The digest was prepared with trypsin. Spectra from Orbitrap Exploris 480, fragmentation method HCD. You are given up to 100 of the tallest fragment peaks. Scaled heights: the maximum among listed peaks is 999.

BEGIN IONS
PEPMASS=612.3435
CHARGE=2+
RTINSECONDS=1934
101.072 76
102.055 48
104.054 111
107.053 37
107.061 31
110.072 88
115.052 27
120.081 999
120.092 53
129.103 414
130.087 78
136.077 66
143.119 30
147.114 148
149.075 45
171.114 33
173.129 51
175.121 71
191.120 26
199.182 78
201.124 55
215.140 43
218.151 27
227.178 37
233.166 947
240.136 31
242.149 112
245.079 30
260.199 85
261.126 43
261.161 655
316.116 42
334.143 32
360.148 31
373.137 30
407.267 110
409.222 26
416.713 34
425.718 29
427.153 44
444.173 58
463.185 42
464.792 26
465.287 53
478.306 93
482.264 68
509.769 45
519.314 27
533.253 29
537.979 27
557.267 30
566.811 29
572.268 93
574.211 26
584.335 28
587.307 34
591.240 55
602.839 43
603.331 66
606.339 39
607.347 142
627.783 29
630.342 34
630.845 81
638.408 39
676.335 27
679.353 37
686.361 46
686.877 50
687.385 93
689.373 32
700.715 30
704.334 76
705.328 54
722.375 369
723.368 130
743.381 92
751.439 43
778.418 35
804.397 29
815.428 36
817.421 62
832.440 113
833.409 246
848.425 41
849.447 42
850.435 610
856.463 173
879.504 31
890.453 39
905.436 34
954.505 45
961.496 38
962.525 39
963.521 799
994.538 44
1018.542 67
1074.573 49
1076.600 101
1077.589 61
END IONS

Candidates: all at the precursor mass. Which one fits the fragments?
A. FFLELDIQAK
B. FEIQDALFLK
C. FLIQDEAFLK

C - FLIQDEAFLK. The b and y ion matches total 3 for A, 6 for B and 13 for C.

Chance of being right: 99%
Peak labels: 120.081 = Imm-F | 233.166 = a2 | 963.521 = y8 | 261.161 = b2 | 850.435 = y7 | 129.103 = y1-H2O | 722.375 = y6 | 833.409 = y7-NH3 | 147.114 = y1 | 607.347 = y5 | 242.149 = internal IQ | 407.267 = y3 | 1076.600 = y9 | 478.306 = y4 | 260.199 = y2 | 130.087 = y1-NH3 | 199.182 = internal LI-CO | 101.072 = Imm-Q | 482.264 = y8++ | 603.331 = precursor-H2O++ | 817.421 = b7 | 444.173 = internal QDEA | 102.055 = Imm-E | 316.116 = internal DEA | 463.185 = internal DEAF | 227.178 = internal LI | 416.713 = y7-H2O++ | 245.079 = internal DE | 373.137 = internal QDE | 425.718 = y7++